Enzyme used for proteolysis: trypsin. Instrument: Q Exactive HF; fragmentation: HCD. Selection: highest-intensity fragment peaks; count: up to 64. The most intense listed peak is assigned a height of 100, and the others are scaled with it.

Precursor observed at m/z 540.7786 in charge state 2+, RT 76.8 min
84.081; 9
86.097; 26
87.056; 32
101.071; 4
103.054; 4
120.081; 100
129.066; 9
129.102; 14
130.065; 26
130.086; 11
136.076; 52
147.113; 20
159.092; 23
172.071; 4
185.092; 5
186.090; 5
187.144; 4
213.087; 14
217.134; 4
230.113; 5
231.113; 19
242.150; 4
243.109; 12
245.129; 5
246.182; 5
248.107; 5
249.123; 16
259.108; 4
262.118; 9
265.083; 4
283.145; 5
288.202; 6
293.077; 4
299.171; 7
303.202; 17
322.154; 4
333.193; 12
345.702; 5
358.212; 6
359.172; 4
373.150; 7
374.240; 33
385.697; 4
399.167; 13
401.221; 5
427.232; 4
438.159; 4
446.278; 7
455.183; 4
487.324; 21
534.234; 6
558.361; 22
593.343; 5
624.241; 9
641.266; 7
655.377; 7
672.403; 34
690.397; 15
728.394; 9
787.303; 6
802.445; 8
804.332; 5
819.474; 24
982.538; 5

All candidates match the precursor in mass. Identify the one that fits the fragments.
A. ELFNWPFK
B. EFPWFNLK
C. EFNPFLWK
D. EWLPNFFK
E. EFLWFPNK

Candidate C: EFNPFLWK. Count the b and y ions that match: 1 for A, 2 for B, 6 for C, 1 for D and 2 for E.

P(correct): 99%
Ions assigned: 147.11 (y1) | 333.19 (y2) | 446.28 (y3) | 593.34 (y4) | 690.40 (y5) | 345.70 (y5++) | 129.10 (y1-H2O) | 130.09 (y1-NH3) | 259.11 (b2-H2O) | 373.15 (b3-H2O) | 249.12 (a2) | 358.21 (int(PFL)) | 359.17 (int(FNP)) | 84.08 (immonium K-NH3) | 86.10 (immonium L/I) | 87.06 (immonium N) | 120.08 (immonium F) | 159.09 (immonium W)
Probably mixed in: AGNPDWYFNALAGVK, 3+, precursor 541.60. Ions: 129.07 (b2) | 243.11 (b3) | 246.18 (y2) | 303.20 (y3) | 374.24 (y4) | 487.32 (y5) | 558.36 (y6) | 641.27 (b6) | 672.40 (y7) | 804.33 (b7) | 819.47 (y8) | 982.54 (y9)